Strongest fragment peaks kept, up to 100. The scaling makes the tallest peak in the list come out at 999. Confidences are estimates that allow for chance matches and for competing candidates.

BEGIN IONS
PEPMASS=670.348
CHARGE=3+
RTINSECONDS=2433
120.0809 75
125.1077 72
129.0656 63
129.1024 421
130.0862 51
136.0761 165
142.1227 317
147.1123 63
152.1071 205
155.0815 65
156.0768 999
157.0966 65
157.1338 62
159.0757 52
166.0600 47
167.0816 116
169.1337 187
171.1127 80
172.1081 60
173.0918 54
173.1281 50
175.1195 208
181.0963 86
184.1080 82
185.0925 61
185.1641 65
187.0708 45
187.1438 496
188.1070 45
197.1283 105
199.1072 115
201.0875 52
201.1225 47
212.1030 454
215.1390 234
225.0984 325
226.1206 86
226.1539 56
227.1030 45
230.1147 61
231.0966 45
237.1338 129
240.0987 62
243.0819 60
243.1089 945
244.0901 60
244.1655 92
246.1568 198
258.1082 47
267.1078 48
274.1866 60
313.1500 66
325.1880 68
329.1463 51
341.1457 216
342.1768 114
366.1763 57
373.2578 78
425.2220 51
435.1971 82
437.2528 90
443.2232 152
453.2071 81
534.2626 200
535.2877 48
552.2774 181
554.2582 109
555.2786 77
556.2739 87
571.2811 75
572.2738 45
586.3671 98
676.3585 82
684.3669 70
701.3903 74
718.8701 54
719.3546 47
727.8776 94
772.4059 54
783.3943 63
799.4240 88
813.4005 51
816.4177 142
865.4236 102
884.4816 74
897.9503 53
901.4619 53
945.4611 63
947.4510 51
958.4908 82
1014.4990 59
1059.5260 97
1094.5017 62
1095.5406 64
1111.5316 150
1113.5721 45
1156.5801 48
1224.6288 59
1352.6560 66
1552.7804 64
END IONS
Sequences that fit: {"LTPNEPVRSTTEIQTVSH": "confident, 99%"}
Monoisotopic mass: 2008.0225 Da
Observed mass: 2008.022 Da
Termini: one end was not made by the enzyme
Order not fixed by the main ion series: L1-T2, P3-E5, P6-T11
Annotated peaks: y1 at 156.08; y2 at 243.11; a2 at 187.14; y2-H2O at 225.10; b2 at 215.14; internal PNE at 341.15; y4 at 443.22; y3 at 342.18; y5-NH3 at 554.26; b2-H2O at 197.13; y13(2+) at 727.88; b5 at 555.28; y5 at 571.28; y6 at 684.37; internal TPN at 313.15; y14-H2O(2+) at 783.39; y13-H2O(2+) at 718.87; y16(2+) at 897.95; y7 at 813.40

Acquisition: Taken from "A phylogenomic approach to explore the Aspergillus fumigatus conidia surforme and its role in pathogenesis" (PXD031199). Conditions of this sample: material: conidial surface peptides (trypsin shaving); medium: potato dextrose agar. Peptides were produced with trypsin as the protease. Recorded on Q Exactive HF.